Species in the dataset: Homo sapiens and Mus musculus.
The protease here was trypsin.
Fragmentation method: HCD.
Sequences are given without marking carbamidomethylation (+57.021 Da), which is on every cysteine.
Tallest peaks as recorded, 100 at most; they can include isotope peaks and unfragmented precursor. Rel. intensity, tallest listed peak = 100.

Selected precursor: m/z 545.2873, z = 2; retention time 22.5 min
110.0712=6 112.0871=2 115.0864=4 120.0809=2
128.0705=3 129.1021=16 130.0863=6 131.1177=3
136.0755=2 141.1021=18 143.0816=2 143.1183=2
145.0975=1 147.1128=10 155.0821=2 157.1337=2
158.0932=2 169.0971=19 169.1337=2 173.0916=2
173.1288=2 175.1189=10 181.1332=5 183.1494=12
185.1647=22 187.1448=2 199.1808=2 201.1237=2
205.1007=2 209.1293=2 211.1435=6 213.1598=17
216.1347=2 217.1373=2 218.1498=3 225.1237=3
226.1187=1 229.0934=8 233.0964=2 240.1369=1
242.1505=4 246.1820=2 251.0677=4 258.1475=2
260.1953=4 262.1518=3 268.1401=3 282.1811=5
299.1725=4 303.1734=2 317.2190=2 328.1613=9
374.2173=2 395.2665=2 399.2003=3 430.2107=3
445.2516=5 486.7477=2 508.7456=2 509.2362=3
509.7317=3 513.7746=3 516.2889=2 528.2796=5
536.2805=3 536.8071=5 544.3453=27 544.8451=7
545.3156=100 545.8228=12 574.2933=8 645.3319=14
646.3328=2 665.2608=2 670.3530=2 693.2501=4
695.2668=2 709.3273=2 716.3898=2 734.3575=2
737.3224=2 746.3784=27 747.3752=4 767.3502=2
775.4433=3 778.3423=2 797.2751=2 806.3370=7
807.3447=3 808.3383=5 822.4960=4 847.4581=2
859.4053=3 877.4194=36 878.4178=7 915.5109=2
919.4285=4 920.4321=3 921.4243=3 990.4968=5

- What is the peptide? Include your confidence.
    VLMTAEAAQR: confident

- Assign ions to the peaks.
  877.4194 [y8], 746.3784 [y7], 185.1647 [a2], 213.1598 [b2], 645.3319 [b6], 175.1189 [y1], 574.2933 [y5], 878.4178 [y8+i], 445.2516 [b4], 990.4968 [y9], 747.3752 [y7+i], 859.4053 [y8-H2O], 430.2107 [y8-H2O²⁺], 536.2805 [p-H2O²⁺], 486.7477 [y9-H2O²⁺], 158.0932 [y1-NH3], 516.2889 [b5], 112.0871 [R-NH3 immonium], 374.2173 [y3], 646.3328 [b6+i], 303.1734 [y2]